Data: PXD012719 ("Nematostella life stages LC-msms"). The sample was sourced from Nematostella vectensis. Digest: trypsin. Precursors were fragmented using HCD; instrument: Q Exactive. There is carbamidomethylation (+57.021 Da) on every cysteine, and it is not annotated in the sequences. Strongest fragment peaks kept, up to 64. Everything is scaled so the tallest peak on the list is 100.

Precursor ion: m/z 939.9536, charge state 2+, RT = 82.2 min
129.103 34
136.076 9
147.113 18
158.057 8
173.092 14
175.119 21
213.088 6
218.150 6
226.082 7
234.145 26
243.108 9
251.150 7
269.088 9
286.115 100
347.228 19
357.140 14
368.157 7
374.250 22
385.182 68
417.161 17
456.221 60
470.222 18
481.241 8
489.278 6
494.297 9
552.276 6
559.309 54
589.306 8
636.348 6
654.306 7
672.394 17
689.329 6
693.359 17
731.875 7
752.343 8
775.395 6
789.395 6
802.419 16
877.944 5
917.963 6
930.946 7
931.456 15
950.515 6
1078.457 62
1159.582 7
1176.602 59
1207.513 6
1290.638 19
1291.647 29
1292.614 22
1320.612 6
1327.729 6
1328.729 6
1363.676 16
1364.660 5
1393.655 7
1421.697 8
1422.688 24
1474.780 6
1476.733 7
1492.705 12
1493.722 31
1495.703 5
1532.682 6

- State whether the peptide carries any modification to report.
  No modifications to list.

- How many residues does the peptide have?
  Residues: 17.

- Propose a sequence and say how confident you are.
  TAEDVGFDKEDIPDLSK
Estimated probability: 99%

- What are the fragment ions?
  y1-H2O 129.103, y1 147.113, b2 173.092, y2 234.145, y3 347.228, b4 417.161, y5 559.309, y6 672.394, y13^2 731.875, y14^2 789.395, parent-H2O^2 930.946, parent-H2O^2 M+1 931.456, y10 1159.582, b11 1207.513, y12 1363.676, b14 1532.682

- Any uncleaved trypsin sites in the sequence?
  The missed-cleavage count is 1, with no cut after K9.

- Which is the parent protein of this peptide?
  ENTH domain-containing protein (NEMVEDRAFT_v1g129323, A7SS13), residues 164 to 180.

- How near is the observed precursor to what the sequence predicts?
  The mass error is +1.7 ppm, as the calculated m/z is 939.9520.

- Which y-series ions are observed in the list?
  y1, y2, y3, y5, y6, y10, y12, y13 and y14.